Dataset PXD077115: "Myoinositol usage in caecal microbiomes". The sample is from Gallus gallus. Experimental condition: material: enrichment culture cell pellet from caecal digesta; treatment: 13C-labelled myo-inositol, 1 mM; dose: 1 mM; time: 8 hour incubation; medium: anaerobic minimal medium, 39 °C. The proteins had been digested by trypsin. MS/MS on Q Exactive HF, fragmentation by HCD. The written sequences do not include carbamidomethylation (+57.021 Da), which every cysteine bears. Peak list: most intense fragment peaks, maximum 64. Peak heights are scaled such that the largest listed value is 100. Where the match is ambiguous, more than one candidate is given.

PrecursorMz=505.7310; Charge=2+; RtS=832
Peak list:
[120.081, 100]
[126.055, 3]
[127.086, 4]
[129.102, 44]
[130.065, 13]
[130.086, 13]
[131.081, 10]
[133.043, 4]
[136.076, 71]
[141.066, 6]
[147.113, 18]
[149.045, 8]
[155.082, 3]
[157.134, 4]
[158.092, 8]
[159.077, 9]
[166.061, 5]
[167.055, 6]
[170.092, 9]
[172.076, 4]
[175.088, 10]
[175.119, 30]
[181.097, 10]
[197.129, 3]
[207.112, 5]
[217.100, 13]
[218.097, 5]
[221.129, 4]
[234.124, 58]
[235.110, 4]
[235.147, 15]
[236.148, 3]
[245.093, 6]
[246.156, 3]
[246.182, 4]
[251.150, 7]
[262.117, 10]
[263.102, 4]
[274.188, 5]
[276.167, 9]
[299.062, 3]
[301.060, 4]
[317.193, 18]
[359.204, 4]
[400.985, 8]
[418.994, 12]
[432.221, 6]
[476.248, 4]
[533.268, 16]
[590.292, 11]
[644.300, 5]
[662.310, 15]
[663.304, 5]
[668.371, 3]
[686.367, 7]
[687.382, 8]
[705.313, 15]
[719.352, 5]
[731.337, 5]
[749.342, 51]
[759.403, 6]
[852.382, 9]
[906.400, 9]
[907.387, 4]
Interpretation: GTFDNAETR, 99%
Calculated monoisotopic mass: 1009.4465 Da | Mass error: +0.9 ppm | Bonds covered: 6 of 8 | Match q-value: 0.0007 | Protein's organism: Gallus gallus | Precursor neutral mass: 1009.447 Da
Ions assigned: 120.08 (immonium F), 131.08 (a2), 141.07 (b2-18), 158.09 (y1-17), 159.08 (b2), 175.12 (y1), 276.17 (y2), 476.25 (y4), 590.29 (y5), 705.31 (y6), 852.38 (y7)